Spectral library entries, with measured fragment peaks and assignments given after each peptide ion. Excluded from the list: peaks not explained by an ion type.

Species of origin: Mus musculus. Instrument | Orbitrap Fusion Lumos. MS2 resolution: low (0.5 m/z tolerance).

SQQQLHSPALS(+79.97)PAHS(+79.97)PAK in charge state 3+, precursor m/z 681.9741
129.07=1.00 y1-H2O
147.08=0.61 y1
201.16=0.27 y2-NH3
216.09=0.65 b2
315.25=0.57 y3
344.15=0.28 b3
384.30=0.31 y4-H3PO4
472.27=0.29 b4
521.21=0.65 y5-H3PO4 or y10-H3PO4(2+)
592.34=0.26 y6-H3PO4
619.27=0.29 y5
633.29=0.90 b17(3+)
664.28=0.41 b13-H3PO4(2+)
689.37=0.47 y7-H3PO4
787.27=0.35 y7
792.42=0.26 b7-NH3
809.41=0.47 b7
1137.54=0.34 y11-H3PO4
How sure: 99%